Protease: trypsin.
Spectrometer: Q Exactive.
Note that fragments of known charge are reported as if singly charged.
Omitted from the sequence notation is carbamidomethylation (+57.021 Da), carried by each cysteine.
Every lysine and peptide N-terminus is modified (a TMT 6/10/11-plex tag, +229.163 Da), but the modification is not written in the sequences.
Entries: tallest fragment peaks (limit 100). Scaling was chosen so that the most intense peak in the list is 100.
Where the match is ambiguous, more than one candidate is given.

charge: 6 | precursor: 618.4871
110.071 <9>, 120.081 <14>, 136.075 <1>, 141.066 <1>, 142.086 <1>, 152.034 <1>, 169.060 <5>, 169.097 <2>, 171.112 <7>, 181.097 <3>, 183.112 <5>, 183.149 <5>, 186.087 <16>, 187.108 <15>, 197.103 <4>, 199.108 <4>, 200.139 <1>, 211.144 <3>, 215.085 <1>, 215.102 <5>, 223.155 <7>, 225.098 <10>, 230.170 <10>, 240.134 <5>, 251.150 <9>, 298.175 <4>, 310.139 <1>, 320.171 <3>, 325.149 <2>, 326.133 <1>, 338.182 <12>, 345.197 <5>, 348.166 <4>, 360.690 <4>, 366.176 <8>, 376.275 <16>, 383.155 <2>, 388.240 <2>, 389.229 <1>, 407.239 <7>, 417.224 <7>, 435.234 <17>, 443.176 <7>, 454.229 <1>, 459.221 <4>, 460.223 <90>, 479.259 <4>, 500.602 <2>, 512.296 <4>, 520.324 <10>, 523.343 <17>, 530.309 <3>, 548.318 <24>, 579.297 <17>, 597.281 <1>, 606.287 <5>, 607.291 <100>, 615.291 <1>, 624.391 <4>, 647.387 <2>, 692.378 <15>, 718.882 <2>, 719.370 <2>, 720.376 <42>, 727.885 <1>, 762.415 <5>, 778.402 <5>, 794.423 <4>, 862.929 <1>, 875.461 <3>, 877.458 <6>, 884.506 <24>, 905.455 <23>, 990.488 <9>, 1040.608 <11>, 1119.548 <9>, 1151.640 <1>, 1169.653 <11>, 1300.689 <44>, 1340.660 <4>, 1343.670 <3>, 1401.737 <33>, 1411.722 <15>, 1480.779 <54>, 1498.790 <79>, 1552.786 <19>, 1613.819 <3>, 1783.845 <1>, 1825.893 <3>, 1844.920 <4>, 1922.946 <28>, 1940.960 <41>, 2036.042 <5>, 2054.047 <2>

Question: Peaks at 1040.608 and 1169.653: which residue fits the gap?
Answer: The separation is 129.045, consistent with glutamate (E) at residue mass 129.043.

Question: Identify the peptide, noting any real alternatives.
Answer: DDFLGQVDVPLSHLPTEDPTMERPYTFK
Est. probability: 99%

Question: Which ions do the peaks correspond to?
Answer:
mz,ion
376.28,y1
523.34,y2
624.39,y3
884.51,y5
1040.61,y6
1169.65,y7
1300.69,y8
1401.74,y9
1498.79,y10
1613.82,y11
1940.96,y14
2054.05,y15
345.20,b1
460.22,b2
607.29,b3
720.38,b4
905.46,b6
1119.55,b8
512.30,y6-NH3++
1151.64,y7-H2O
1480.78,y10-H2O
862.93,y12-H2O++
1825.89,y13-H2O
1922.95,y14-H2O
2036.04,y15-H2O
579.30,a3
692.38,a4
877.46,a6
171.11,internal LG
181.10,internal PT-H2O
183.15,internal PL-CO
186.09,internal GQ
187.11,internal VD-CO
197.10,internal SH-CO
199.11,internal PT
211.14,internal PL
215.10,internal VD
223.16,internal HL-CO
225.10,internal SH
251.15,internal HL
298.18,internal PLS
320.17,internal LSH-H2O
338.18,internal LSH
417.22,internal RPY
435.23,internal PLSH
443.18,internal PTED
548.32,internal PLSHL
615.29,internal PTMER
110.07,imm(H)
120.08,imm(F)
136.08,imm(Y)
230.17,tag ion

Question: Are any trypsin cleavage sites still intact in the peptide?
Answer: No.

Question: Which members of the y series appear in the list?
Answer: y1, y2, y3, y5, y6, y7, y8, y9, y10, y11, y14 and y15.

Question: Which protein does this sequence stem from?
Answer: E3 ubiquitin-protein ligase NEDD4-like (NEDD4L, Q96PU5), residues 102 to 129.